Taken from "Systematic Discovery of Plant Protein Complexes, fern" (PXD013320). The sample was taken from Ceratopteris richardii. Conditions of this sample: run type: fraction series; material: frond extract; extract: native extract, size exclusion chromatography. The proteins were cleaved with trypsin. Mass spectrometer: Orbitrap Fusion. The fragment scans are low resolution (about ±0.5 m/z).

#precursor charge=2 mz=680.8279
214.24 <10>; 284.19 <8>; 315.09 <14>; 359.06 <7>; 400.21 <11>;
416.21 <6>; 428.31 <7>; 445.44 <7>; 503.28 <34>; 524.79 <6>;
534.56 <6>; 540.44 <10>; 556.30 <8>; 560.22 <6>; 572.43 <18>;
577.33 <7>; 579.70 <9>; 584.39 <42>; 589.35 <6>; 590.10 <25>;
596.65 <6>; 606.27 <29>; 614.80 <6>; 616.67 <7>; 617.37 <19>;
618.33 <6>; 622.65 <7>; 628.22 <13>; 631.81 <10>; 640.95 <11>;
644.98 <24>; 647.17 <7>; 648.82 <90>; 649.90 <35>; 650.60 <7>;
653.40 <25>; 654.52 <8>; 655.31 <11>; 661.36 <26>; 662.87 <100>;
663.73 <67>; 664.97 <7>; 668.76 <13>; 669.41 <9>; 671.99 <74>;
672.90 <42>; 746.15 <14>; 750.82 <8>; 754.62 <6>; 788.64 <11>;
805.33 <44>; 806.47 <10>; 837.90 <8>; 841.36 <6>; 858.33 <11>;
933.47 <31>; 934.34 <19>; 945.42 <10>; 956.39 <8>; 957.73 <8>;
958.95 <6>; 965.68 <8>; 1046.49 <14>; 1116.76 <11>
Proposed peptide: ANELQGASSSPSGR (0.98)
Chemical formula: C53H89N19O23
Precursor error: +2.5 ppm
Intensity explained: 26%
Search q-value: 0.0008
Protein: Uncharacterized protein (KP509_27G036000, A0A8T2RH83)
Protein's organism: Ceratopteris richardii
Residues whose order the peaks leave open: A1-E3, G6-S9, P11-R14
Matched peaks:
416.21,y4
503.28,y5
805.33,y9
933.47,y10
1046.49,y11
315.09,b3
428.31,b4
556.30,b5
858.33,b9
945.42,b10
841.36,b9-17
400.21,a4
671.99,prec-18^2
806.47,y9 M+1
934.34,y10 M+1